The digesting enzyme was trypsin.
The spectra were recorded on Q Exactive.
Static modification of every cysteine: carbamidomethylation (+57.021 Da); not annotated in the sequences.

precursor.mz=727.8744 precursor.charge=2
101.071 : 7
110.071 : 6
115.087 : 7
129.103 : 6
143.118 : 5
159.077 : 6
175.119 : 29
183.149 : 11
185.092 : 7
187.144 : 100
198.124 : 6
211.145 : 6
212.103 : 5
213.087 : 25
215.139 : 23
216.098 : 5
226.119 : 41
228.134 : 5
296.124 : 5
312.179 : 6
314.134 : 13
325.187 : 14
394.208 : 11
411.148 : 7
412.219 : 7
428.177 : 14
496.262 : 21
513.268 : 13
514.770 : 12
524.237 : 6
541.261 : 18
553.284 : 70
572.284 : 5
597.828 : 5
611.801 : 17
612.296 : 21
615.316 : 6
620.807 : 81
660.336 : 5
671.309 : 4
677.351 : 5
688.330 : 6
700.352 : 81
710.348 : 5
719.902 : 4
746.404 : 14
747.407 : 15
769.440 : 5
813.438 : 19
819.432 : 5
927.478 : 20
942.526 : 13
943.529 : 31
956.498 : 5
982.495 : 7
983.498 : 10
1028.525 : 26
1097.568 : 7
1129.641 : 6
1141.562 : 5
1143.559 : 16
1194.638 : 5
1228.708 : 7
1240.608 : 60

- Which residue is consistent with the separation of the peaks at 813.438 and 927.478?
  Gap: 114.040 | Match: asparagine (N) | Residue mass: 114.043

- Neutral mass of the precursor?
  From (m/z − 1.00728) × 2 we get 1453.734 Da.

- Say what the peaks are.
  175.119 = y1; 312.179 = y2; 496.262 = y4; 553.284 = y5; 700.352 = y6; 813.438 = y7; 927.478 = y8; 1028.525 = y9; 514.770 = y9 2+; 572.284 = y10 2+; 1240.608 = y11; 620.807 = y11 2+; 677.351 = y12 2+; 215.139 = b2; 1143.559 = b11; 611.801 = y11-H2O 2+; 612.296 = y11-NH3 2+; 187.144 = a2; 183.149 = internal LP-CO; 185.092 = internal PS; 211.145 = internal LP; 213.087 = internal PD; 216.098 = internal TN; 228.134 = internal NL; 296.124 = internal PDT-H2O; 314.134 = internal PDT; 428.177 = internal PDTN; 541.261 = internal PDTNL; 688.330 = internal PDTNLF; 110.071 = Imm-H

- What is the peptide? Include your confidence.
  1. TLPDTNLFGPSHR - 99%

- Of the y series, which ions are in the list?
  y1, y2, y4, y5, y6, y7, y8, y9, y10, y11 and y12.

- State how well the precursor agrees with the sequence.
  The deviation from the calculated m/z of 727.8730 is +2.0 ppm.